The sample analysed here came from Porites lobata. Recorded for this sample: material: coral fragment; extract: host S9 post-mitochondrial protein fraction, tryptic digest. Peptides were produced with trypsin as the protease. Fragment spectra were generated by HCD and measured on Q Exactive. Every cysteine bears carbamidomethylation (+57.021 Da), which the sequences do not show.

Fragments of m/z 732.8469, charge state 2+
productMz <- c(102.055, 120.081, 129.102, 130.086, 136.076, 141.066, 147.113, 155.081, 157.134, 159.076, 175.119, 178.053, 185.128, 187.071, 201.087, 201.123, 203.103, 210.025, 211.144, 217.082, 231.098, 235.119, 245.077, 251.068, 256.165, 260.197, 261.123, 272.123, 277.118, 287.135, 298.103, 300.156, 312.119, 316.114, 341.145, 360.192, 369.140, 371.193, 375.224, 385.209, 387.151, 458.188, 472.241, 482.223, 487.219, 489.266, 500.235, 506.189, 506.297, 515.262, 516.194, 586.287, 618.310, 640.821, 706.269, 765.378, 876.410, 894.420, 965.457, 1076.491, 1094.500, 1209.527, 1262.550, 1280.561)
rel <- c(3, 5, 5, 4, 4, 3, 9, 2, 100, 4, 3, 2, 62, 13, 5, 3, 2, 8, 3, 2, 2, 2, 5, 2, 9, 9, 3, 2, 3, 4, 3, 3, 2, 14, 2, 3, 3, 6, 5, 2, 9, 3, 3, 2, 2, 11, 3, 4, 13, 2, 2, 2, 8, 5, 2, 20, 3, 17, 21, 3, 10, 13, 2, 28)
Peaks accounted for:
mz,ion
102.055,imm. E
120.081,imm. F
129.102,y1-H2O
130.086,y1-NH3
147.113,y1
157.134,a2
159.076,internal-AD-CO
185.128,b2
187.071,internal-AD
201.087,internal-EA
217.082,internal-DE-CO
245.077,internal-DE
256.165,b3
260.197,y2
277.118,internal-EF
298.103,internal-ADE-H2O
300.156,internal-IAD
316.114,internal-ADE
371.193,b4
375.224,y3
387.151,internal-ADEA
472.241,y4-NH3
482.223,b5-H2O
489.266,y4
500.235,b5
506.189,internal-FEND
618.310,y5
765.378,y6
876.410,y7-H2O
894.420,y7
965.457,y8
1076.491,y9-H2O
1094.500,y9
1209.527,y10
1262.550,y11-H2O
1280.561,y11
Proposed peptides: {"AIADEAEFENDLK": "firm, 99%"}
PTMs: none
Chemical formula: C63H97N15O25
Theoretical neutral mass: 1463.6780 Da
Precursor mass error: +0.8 ppm
Explained intensity: 83%
Backbone bonds with an ion: 11 of 12
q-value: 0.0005
From protein: Protein disulfide-isomerase (PLOB_00028310, A0ABN8NWA0)
Position in protein: 459-471
Precursor neutral mass: 1463.679 Da
Residues the ladder does not order: A1-I2